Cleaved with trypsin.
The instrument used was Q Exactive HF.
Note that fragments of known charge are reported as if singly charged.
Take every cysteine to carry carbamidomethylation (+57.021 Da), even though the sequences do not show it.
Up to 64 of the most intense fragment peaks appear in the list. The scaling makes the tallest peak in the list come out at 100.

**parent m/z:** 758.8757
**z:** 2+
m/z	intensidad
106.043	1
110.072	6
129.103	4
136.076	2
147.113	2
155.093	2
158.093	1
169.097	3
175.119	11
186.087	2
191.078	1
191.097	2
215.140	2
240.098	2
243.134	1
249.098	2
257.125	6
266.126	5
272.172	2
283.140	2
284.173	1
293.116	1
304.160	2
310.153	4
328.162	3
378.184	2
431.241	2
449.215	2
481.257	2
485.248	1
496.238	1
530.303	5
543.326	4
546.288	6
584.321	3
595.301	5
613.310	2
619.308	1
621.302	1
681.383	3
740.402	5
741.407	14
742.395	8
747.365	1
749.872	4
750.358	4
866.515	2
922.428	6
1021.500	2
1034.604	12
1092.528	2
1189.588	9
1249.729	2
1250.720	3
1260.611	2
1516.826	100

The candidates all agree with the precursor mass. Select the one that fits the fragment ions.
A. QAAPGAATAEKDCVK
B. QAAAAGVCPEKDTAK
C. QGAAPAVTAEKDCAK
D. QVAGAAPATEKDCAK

C, peptide QGAAPAVTAEKDCAK.

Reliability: 99%
Matched peaks: y1 at 147.113 | y3 at 378.184 | y5 at 621.302 | y6 at 750.358 | y8 at 922.428 | y9 at 1021.500 | y10 at 1092.528 | y11 at 1189.588 | y11++ at 595.301 | y12 at 1260.611 | b2 at 186.087 | b3 at 257.125 | b4 at 328.162 | y1-H2O at 129.103 | b3-NH3 at 240.098 | b4-H2O at 310.153 | a2 at 158.093 | parent-H2O++ at 749.872